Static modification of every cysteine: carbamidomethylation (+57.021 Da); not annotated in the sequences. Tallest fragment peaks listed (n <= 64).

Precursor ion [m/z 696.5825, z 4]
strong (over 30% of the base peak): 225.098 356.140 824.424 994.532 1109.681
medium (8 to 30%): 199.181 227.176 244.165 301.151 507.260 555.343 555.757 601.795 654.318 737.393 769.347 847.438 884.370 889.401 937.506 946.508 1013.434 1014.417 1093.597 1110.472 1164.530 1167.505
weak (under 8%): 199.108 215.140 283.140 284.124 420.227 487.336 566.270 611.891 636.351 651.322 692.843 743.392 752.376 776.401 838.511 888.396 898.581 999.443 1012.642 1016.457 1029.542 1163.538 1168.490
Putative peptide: SHMPTVVHNQAVTTLGPEDDFSCLK [99%]
Modified residues: only the fixed ones | Molecular formula: C119H187N33O40S2 | Calculated monoisotopic mass: 2782.3055 Da | Precursor error: -1.6 ppm | Explained intensity: 34% | Cleavages seen: 14 of 24 | Order not fixed by the main ion series: S1-H2, P4-V7, H8-Q10, T13-L15, C23-K25
Peaks accounted for: 225.098: b2; 284.124: GPE internal; 356.140: b3; 420.227: y3; 507.260: y4; 566.270: b10²⁺; 601.795: b11²⁺; 651.322: b12²⁺; 654.318: y5; 692.843: b13-H2O²⁺; 752.376: b7; 769.347: y6; 884.370: y7; 1013.434: y8; 1016.457: y18²⁺; 1110.472: y9; 1167.505: y10
Another precursor seems to contribute: VSNVGISTSLNFR [z=2] - 301.151: b3; 737.393: y6; 824.424: y7; 937.506: y8; 994.532: y9; 1093.597: y10

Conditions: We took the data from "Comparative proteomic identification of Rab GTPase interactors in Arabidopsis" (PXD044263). The sample was prepared from Arabidopsis thaliana. Recorded for this sample: strain: Col-0; material: roots; treatment: naphthyl acetic acid; dose: 5 µM; time: 3 days after treatment (17 days growth); medium: 0.3x Murashige and Skoog, 1% sucrose, liquid; extract: anti-GFP co-immunoprecipitation of crosslinked microsomes. Proteins were proteolysed with trypsin. The mass spectrometer was Q Exactive.